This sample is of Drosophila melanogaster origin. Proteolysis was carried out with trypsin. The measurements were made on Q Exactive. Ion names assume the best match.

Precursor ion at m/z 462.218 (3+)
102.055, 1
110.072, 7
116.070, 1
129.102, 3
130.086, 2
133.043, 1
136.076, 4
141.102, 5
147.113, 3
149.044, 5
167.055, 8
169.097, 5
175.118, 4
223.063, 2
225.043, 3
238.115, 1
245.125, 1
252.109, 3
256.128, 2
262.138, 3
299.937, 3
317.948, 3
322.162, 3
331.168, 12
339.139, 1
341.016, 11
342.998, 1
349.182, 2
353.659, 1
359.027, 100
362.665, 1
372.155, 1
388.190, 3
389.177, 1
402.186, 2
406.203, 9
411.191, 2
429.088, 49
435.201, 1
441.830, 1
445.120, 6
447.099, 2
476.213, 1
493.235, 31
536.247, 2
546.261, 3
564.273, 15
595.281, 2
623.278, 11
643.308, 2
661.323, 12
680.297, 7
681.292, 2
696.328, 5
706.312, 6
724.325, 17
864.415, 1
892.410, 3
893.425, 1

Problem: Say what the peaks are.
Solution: y_1 +R (175.118); y_3 +SS (349.182); y_4 +G (406.203); y_5 +S (493.235); y_6 +A (564.273); y_7 +P (661.323); b_3 +SSR (331.168); b_5 +YE (623.278); b_6 +T (724.325); b_6^2+ (362.665); b_7^2+ +P (411.191); b_8 +A (892.410); y_2-NH3 (245.125); y_4-H2O (388.190); y_4-NH3 (389.177); y_5-NH3 (476.213); y_5-H2O^2+ (238.115); y_6-H2O (546.261); y_7-H2O (643.308); y_7-H2O^2+ (322.162); b_6-H2O (706.312); b_6-H2O^2+ (353.659); b_7-H2O^2+ (402.186); a_5 (595.281); a_6 (696.328); a_8 (864.415); int PAS (256.128); int SRYE (536.247); Imm-E (102.055); Imm-Y (136.076)

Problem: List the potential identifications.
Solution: SSRYETPASGSSR
Conf.: 0.99